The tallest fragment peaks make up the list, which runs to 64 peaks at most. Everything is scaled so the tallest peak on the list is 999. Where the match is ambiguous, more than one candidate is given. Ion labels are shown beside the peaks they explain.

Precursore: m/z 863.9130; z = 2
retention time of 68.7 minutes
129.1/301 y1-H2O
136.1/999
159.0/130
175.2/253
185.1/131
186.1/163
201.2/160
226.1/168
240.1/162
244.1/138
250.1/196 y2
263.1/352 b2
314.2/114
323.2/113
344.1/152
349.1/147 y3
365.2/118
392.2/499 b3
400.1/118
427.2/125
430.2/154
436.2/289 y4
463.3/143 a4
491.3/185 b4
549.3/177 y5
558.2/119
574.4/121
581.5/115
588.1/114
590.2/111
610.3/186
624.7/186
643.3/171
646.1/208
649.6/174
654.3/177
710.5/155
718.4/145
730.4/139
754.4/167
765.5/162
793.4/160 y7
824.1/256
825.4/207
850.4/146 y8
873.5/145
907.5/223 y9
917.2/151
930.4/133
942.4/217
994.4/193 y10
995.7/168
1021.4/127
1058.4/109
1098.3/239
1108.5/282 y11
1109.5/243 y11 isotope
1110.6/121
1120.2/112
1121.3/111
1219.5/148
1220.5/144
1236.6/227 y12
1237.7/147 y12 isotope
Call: FDEVQNSGGMILSVCK
Certainty: 99%
Molecular formula: C73H119N19O25S2 | Monoisotopic mass: 1725.8066 Da | Precursor error: +2.8 ppm | Matched intensity: 33% | Bond coverage: 12 of 15 | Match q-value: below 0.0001 | Neutral mass: 1725.811 Da | Residues the ladder does not order: F1-D2, M10-I11, C15-K16

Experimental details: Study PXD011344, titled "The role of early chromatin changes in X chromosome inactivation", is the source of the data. Sample organism: Mus musculus. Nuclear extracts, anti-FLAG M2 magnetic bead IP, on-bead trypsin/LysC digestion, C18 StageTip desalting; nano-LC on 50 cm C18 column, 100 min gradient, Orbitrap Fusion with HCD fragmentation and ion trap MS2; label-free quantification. Sample conditions: strain: TX1072 female embryonic stem cell line or derived clone; material: embryonic stem cell nuclear extract; extract: anti-FLAG immunoprecipitation, on-bead digest. Enzymatic digestion was performed using trypsin. These are HCD spectra acquired on Orbitrap Fusion. Fragment m/z values are accurate only to about 0.5.